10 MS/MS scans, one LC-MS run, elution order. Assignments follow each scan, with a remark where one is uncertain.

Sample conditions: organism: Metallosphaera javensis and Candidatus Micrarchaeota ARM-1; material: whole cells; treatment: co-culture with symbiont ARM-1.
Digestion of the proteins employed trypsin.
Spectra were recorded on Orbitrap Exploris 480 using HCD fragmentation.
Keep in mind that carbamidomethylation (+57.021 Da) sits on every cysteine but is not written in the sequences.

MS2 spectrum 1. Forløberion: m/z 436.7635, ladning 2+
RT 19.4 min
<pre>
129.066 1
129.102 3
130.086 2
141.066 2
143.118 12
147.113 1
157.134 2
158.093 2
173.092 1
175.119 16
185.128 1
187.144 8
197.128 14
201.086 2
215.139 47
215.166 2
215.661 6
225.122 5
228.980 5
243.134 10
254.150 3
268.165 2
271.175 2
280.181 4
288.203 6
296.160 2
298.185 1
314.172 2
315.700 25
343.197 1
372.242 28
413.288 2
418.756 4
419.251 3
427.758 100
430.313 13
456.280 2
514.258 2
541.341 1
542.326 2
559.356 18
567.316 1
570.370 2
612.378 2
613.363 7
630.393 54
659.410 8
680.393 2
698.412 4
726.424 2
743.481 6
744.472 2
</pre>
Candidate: ELAEK[Methyl]IR
Estimated confidence: 0.90
Precursor neutral mass: 871.512 Da
Labelled peaks:
- 157.134: int(LA-CO)
- 158.093: y1-NH3
- 173.092: int(AE-CO)
- 175.119: y1
- 185.128: int(LA)
- 201.086: int(AE)
- 215.139: a2
- 225.122: b2-H2O
- 243.134: b2
- 271.175: y2-NH3
- 280.181: y4^2
- 288.203: y2
- 296.160: b3-H2O
- 314.172: b3
- 315.700: y5^2
- 343.197: int(AEK[Methyl])
- 372.242: y6^2
- 413.288: y3-NH3
- 427.758: parent-H2O^2
- 430.313: y3
- 456.280: int(LAEK[Methyl])
- 541.341: y4-H2O
- 542.326: y4-NH3
- 559.356: y4
- 567.316: b5-H2O
- 612.378: y5-H2O
- 613.363: y5-NH3
- 630.393: y5
- 680.393: b6-H2O
- 698.412: b6
- 743.481: y6

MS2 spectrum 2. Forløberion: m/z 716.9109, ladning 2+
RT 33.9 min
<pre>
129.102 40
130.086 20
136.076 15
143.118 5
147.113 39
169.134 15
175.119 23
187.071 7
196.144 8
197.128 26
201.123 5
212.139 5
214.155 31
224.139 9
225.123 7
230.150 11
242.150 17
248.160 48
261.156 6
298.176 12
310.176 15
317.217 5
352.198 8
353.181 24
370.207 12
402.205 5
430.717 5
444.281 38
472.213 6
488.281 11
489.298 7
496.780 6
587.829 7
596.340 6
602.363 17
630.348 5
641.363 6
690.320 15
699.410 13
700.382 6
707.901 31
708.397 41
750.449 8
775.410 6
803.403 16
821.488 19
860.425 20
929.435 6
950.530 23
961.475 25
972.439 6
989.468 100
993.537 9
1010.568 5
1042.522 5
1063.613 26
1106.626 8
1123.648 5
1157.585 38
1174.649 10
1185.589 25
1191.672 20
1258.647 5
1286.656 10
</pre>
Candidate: QLQLEAAK[Methyl]NIYK
Estimated confidence: 0.85
Competing matches: anything else, 0.15
Precursor neutral mass: 1431.807 Da
Labelled peaks:
- 129.102: y1-H2O
- 130.086: y1-NH3
- 136.076: imm(Y)
- 147.113: y1
- 214.155: a2
- 224.139: b2-H2O
- 225.123: b2-NH3
- 242.150: b2
- 310.176: y2
- 352.198: b3-H2O
- 353.181: b3-NH3
- 370.207: b3
- 496.780: b9-H2O^2
- 587.829: y10-NH3^2
- 596.340: y10^2
- 707.901: parent-H2O^2
- 708.397: parent-NH3^2
- 750.449: y6
- 821.488: y7
- 950.530: y8
- 993.537: b9-NH3
- 1010.568: b9
- 1063.613: y9
- 1106.626: b10-NH3
- 1123.648: b10
- 1174.649: y10-NH3
- 1191.672: y10

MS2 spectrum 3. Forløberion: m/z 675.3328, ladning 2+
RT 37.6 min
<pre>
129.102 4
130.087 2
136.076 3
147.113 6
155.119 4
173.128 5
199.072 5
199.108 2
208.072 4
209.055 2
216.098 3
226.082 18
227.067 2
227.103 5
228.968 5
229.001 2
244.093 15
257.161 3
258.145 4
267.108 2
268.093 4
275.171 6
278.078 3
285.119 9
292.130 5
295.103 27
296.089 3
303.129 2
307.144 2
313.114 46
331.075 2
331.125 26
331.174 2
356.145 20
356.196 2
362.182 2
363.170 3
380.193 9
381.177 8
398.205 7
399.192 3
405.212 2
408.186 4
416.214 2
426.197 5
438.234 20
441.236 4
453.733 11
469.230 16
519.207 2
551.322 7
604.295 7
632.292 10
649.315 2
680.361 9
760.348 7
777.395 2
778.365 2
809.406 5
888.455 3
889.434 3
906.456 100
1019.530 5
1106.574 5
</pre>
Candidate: unknown
Precursor neutral mass: 1348.651 Da

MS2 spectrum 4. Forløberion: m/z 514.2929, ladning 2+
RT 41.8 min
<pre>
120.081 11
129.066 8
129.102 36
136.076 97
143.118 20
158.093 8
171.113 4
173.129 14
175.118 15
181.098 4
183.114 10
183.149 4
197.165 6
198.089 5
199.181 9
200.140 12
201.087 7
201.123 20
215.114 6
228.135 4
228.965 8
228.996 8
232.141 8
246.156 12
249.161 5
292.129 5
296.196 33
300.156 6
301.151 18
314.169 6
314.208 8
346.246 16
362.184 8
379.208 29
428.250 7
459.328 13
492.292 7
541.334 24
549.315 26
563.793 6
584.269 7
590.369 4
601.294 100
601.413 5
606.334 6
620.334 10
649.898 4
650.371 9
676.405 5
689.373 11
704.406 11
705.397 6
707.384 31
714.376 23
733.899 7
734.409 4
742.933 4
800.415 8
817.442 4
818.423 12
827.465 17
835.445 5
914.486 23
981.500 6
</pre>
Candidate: unidentified
Precursor neutral mass: 1026.571 Da

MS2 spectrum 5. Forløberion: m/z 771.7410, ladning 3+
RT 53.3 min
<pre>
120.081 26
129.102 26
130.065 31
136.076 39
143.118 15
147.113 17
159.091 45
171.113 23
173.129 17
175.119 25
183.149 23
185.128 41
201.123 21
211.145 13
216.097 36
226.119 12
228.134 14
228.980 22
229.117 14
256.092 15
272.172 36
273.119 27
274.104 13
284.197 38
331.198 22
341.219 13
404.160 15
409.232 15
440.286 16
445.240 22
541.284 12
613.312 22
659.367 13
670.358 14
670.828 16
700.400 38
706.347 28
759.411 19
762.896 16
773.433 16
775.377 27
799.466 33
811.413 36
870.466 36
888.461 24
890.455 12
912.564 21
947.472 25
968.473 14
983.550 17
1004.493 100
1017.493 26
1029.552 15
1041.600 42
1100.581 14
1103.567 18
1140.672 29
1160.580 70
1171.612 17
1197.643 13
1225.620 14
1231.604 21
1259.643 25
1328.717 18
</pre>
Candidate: none found
Precursor neutral mass: 2312.201 Da

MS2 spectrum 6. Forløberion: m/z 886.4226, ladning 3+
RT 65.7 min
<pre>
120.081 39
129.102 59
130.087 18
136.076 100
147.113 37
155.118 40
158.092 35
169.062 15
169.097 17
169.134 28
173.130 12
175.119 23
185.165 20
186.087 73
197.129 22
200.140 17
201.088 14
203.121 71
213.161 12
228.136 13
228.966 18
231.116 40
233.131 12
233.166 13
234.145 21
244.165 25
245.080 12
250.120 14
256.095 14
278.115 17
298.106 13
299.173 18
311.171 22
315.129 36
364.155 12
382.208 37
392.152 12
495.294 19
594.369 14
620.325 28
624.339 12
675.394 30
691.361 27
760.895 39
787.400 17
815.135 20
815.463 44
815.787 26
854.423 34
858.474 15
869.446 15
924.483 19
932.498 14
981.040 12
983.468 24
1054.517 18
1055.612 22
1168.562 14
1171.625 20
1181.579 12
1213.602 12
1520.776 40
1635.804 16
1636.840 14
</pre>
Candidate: VMVDEFLAKEYYNAEYAGSEISK via the M+1 peak
Estimated confidence: 0.90
Precursor neutral mass: 2656.246 Da (M+1 peak)
Labelled peaks:
- 120.081: imm(F)
- 129.102: y1-H2O
- 130.087: y1-NH3
- 136.076: imm(Y)
- 147.113: y1
- 203.121: a2
- 231.116: b2
- 234.145: y2
- 315.129: int(NAE)
- 620.325: y6
- 691.361: y7
- 854.423: y8
- 983.468: y9
- 1054.517: y10
- 1168.562: y11

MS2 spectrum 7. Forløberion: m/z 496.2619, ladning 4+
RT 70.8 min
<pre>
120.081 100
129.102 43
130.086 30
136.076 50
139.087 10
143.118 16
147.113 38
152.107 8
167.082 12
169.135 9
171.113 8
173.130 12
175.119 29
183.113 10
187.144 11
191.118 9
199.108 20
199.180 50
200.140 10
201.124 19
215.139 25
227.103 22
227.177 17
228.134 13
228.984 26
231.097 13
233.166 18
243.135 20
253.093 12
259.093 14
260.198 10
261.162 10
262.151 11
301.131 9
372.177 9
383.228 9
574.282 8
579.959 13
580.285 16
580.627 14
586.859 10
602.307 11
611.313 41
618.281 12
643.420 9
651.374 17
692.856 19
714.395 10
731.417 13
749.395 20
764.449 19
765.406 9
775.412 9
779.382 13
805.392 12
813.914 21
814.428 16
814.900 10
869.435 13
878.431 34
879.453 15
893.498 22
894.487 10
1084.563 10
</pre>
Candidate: unassigned
Precursor neutral mass: 1981.018 Da

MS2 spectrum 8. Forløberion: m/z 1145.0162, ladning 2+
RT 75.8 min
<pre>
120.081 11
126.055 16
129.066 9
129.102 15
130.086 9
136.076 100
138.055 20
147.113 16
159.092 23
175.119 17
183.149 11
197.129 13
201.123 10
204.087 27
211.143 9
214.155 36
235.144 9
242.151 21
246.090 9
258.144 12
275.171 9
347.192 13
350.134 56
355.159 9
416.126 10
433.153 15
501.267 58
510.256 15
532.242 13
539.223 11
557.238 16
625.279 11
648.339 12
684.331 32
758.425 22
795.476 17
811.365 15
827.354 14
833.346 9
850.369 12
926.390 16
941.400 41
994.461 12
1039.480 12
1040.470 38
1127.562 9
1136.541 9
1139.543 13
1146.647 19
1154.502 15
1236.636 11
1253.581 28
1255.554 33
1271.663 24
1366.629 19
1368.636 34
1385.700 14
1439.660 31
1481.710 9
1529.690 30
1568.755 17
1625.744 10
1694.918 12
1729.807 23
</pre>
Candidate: ADYVTNWWNVVNW[Oxidation]DYAEK
Estimated confidence: 0.70
Competing matches: anything else, 0.30
Precursor neutral mass: 2288.018 Da
Labelled peaks:
- 129.102: y1-H2O
- 130.086: y1-NH3
- 136.076: imm(Y)
- 147.113: y1
- 159.092: imm(W)
- 258.144: y2-H2O
- 347.192: y3
- 350.134: b3
- 510.256: y4
- 532.242: b5-H2O
- 625.279: y5
- 827.354: y6
- 833.346: b7-NH3
- 850.369: b7
- 941.400: y7
- 1040.470: y8
- 1139.543: y9
- 1253.581: y10
- 1439.660: y11
- 1625.744: y12

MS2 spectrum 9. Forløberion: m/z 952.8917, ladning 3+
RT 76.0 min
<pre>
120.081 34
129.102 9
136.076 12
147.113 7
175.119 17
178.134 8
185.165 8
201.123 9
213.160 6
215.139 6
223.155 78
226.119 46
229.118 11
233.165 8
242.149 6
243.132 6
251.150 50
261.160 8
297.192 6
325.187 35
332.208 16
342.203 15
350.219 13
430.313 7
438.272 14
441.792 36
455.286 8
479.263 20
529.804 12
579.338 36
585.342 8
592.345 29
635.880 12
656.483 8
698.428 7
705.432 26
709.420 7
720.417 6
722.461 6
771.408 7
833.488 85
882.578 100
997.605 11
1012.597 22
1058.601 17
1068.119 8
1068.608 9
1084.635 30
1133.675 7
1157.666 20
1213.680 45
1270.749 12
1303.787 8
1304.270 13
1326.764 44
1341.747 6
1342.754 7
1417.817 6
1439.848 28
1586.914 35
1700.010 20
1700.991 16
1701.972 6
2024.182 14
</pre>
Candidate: HIVEILQPQVIFLIESDPELILK[Methyl]R
Estimated confidence: 0.85
Competing matches: anything else, 0.15
Precursor neutral mass: 2855.653 Da
Labelled peaks:
- 120.081: imm(F)
- 175.119: y1
- 185.165: int(IV-CO)
- 201.123: int(VE-CO)
- 213.160: int(IV)
- 215.139: int(EI-CO)
- 223.155: a2
- 226.119: int(QP)
- 229.118: int(VE)
- 233.165: int(IF-CO)
- 242.149: int(LQ)
- 243.132: int(EI)
- 251.150: b2
- 261.160: int(IF)
- 325.187: int(PQV)
- 332.208: b3-H2O
- 342.203: int(IVE)
- 350.219: b3
- 430.313: y3
- 438.272: int(PQVI)
- 441.792: y7^2
- 455.286: int(IVEI)
- 479.263: b4
- 529.804: b9^2
- 579.338: b10^2
- 585.342: int(PQVIF)
- 592.345: b5
- 635.880: b11^2
- 656.483: y5
- 698.428: int(PQVIFL)
- 705.432: b6
- 709.420: b12^2
- 833.488: b7
- 882.578: y7
- 997.605: y8
- 1012.597: y17^2
- 1058.601: b9
- 1068.119: y18-NH3^2
- 1084.635: y9
- 1157.666: b10
- 1213.680: y10
- 1270.749: b11
- 1326.764: y11
- 1417.817: b12
- 1439.848: y12
- 1586.914: y13
- 1700.010: y14
- 2024.182: y17

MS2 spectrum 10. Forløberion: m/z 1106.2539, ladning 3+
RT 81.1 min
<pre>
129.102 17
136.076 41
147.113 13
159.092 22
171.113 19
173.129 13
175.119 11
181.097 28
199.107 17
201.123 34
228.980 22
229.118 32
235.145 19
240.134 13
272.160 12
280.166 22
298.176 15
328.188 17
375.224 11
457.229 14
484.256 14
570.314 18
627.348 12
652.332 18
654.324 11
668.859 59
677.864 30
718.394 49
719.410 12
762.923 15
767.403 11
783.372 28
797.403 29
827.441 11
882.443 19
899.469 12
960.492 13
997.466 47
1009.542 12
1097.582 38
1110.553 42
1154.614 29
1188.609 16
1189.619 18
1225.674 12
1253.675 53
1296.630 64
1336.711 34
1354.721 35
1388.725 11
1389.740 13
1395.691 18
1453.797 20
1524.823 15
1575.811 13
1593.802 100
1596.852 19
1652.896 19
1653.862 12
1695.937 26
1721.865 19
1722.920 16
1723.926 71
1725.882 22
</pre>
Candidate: DLVELIK[Methyl]EEGVTLAAGAPTVWIDVMNYVEK
Estimated confidence: 0.35
Competing matches: DLVELIKE[Methyl]EGVTLAAGAPTVWIDVMNYVEK, 0.10; DLVELIKEE[Methyl]GVTLAAGAPTVWIDVMNYVEK, 0.10; anything else, 0.45
The doubt is over which residue is modified.
Precursor neutral mass: 3315.740 Da
Labelled peaks, taking the likeliest candidate:
- 129.102: y1-H2O
- 136.076: imm(Y)
- 147.113: y1
- 159.092: imm(W)
- 171.113: int(PT-CO)
- 181.097: int(PT-H2O)
- 199.107: int(PT)
- 201.123: a2
- 229.118: b2
- 272.160: int(K[Methyl]E)
- 280.166: int(PTV-H2O)
- 298.176: int(PTV)
- 328.188: b3
- 375.224: y3
- 457.229: b4
- 484.256: int(PTVW)
- 570.314: b5
- 652.332: y5
- 718.394: b13-H2O^2
- 762.923: b14^2
- 783.372: y6
- 797.403: y13^2
- 882.443: y7
- 997.466: y8
- 1110.553: y9
- 1296.630: y10
- 1395.691: y11
- 1453.797: b13
- 1575.811: y13-H2O
- 1593.802: y13
- 1652.896: b16
- 1721.865: y15
- 1723.926: b17